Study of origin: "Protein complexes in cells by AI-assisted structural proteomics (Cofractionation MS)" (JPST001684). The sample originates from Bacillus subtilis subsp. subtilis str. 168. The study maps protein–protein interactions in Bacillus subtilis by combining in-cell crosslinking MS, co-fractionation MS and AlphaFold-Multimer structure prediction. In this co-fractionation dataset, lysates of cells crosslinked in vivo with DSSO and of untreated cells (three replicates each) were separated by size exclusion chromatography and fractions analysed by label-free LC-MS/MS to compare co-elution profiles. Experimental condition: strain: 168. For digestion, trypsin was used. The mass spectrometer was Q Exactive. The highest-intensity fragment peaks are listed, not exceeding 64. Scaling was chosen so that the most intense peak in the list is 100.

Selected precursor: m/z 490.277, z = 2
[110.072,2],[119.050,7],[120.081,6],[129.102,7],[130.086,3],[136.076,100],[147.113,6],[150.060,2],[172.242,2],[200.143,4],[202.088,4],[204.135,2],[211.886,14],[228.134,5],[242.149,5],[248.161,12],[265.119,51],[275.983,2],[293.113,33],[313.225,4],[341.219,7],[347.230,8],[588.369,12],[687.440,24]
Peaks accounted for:
147.11 → y_1
248.16 → y_2
347.23 → y_3
588.37 → y_6
687.44 → y_7
293.11 → b_2
129.10 → y_1-H2O
130.09 → y_1-NH3
265.12 → a_2
228.13 → internal VAG
242.15 → internal AGL
341.22 → internal VAGL
136.08 → immonium Y
Assignment: YEVAGLVTK (confident)
Molecular formula: C45H74N10O14
Calculated monoisotopic mass: 978.5386 Da
Bonds covered: 5 of 8
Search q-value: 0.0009
Source protein: Succinate dehydrogenase flavoprotein subunit (sdhA, P08065)
Species: Bacillus subtilis